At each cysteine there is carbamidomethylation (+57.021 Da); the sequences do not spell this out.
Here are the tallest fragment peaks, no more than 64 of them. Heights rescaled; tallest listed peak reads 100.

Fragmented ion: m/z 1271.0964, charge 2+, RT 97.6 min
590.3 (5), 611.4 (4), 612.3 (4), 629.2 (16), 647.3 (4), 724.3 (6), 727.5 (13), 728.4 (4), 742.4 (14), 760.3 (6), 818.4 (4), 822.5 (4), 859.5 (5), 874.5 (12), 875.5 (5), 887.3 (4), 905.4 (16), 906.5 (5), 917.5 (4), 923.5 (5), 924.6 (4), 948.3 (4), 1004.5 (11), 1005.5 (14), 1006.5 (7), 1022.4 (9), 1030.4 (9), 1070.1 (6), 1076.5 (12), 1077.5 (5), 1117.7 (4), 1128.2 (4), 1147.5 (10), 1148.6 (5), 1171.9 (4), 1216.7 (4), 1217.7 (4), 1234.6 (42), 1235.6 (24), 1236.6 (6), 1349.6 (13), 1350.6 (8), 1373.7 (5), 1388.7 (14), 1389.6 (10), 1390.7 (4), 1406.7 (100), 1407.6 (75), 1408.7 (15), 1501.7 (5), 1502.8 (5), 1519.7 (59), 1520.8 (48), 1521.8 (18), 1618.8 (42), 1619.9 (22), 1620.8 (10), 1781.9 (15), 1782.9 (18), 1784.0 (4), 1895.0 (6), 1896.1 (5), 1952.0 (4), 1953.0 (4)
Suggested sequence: SLSDEDLYVIGDSAAMFHNVTEK
Confidence: high
Monoisotopic mass: 2540.1741 Da
Mass error: +1.6 ppm
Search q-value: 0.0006
Taxon: Mesomycoplasma hyopneumoniae
Measured neutral mass: 2540.178 Da
Order not fixed by the main ion series: S1-D4, E5-D6, N19-K23
Peaks accounted for:
m/z 590.3: y5
m/z 727.5: y6
m/z 874.5: y7
m/z 1005.5: y8
m/z 1076.5: y9
m/z 1147.5: y10
m/z 1234.6: y11
m/z 1349.6: y12
m/z 1406.7: y13
m/z 1519.7: y14
m/z 1618.8: y15
m/z 1781.9: y16
m/z 1895.0: y17
m/z 1070.1: y19²⁺
m/z 647.3: b6
m/z 760.3: b7
m/z 923.5: b8
m/z 1022.4: b9
m/z 1952.0: b18
m/z 1216.7: y11-H2O
m/z 1217.7: y11-NH3
m/z 1388.7: y13-H2O
m/z 1501.7: y14-H2O
m/z 629.2: b6-H2O
m/z 742.4: b7-H2O
m/z 905.4: b8-H2O
m/z 1004.5: b9-H2O
m/z 1117.7: b10-H2O
m/z 728.4: y6+i
m/z 875.5: y7+i
m/z 906.5: b8-H2O+i
m/z 1006.5: y8+i
m/z 1077.5: y9+i
m/z 1148.6: y10+i
m/z 1235.6: y11+i
m/z 1350.6: y12+i
m/z 1407.6: y13+i
m/z 1520.8: y14+i
m/z 1619.9: y15+i
m/z 1782.9: y16+i
m/z 1896.1: y17+i
m/z 1953.0: b18+i

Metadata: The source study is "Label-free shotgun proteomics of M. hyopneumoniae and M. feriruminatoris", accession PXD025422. Species listed for the study: Mesomycoplasma hyopneumoniae 232 and Mycoplasma feriruminatoris. Conditions of this sample: strain: 232; material: cells; medium: Hayflick medium without glucose with 0.5% sodium pyruvate; time: 48 h growth. Proteolysis: trypsin. Fragmentation by CID; spectra measured on LTQ Orbitrap Velos. Fragment masses are of low resolution, good to about 0.5 m/z.